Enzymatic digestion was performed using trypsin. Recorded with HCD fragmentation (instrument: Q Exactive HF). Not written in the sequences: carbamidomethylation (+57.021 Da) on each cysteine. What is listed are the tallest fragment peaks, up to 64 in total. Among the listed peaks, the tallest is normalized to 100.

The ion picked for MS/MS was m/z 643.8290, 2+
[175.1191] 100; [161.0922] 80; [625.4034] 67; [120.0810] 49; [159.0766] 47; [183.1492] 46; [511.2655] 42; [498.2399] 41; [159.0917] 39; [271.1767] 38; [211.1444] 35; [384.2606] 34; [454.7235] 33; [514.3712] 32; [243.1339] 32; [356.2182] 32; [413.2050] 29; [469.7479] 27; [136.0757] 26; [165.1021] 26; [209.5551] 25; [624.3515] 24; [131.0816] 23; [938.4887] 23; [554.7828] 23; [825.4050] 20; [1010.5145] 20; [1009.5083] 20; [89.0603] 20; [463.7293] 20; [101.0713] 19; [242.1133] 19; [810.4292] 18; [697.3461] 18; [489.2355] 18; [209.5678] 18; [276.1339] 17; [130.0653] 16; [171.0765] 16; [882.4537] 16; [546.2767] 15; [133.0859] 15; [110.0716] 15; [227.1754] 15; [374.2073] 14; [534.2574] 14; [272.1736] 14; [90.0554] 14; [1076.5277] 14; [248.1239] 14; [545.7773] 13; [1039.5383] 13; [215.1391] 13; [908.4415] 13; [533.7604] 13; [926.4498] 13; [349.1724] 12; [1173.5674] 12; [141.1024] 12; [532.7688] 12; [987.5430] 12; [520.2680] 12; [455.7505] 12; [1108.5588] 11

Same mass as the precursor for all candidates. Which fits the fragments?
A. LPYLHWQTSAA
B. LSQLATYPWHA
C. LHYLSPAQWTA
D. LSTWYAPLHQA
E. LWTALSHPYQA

Answer: A
For the b and y ions, the match counts are 13 for A, 2 for B, 3 for C, 2 for D and 2 for E.

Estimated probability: 99%
Ions assigned:
90.0554,y(1)
101.0713,Q immonium
110.0716,H immonium
136.0757,Y immonium
159.0917,W immonium
161.0922,y(2)
183.1492,a(2)
211.1444,b(2)
248.1239,y(3)
349.1724,y(4)
374.2073,b(3)
469.7479,b(7)(2+)
511.2655,b(8)-H2O(2+)
520.2680,b(8)(2+)
554.7828,b(9)-H2O(2+)
624.3515,b(5)
697.3461,int PYLHW
810.4292,b(6)
825.4050,int PYLHWQ
938.4887,b(7)
1039.5383,b(8)
1108.5588,b(9)-H2O
1173.5674,y(10)